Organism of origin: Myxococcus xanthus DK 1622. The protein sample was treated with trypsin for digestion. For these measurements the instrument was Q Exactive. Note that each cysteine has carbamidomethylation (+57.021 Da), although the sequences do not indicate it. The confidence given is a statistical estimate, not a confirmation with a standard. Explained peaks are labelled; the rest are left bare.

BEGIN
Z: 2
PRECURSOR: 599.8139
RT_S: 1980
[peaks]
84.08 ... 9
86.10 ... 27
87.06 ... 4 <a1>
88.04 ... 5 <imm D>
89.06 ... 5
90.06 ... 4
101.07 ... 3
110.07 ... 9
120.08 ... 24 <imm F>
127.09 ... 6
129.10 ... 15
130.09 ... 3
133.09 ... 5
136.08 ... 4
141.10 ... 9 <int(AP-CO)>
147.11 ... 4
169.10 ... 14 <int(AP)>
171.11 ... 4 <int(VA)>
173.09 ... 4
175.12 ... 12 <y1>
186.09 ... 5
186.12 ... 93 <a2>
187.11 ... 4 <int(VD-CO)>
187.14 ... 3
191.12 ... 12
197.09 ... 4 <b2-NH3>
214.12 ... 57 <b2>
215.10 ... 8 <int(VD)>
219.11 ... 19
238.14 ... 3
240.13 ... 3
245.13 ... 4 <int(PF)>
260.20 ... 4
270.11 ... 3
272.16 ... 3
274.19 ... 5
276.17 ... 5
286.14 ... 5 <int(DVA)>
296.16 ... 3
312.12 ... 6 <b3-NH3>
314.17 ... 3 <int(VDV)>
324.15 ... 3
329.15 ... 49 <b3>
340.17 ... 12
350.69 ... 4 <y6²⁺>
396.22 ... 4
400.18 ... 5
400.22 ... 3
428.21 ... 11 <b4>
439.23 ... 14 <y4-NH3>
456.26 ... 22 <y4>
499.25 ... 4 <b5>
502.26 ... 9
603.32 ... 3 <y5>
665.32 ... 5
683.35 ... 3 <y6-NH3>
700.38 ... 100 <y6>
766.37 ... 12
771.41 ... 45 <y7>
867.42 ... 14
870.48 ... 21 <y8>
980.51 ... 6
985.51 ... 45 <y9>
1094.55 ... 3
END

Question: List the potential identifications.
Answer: NVDVAPFPPSR
ID confidence: 99%
Alternative assignments: n/a
Looks chimeric with: FALTTYPETR, charge 2, m/z 599.81; its peaks: 219.11 [b2], 276.17 [y2], 502.26 [y4], 665.32 [y5], 766.37 [y6], 867.42 [y7], 980.51 [y8]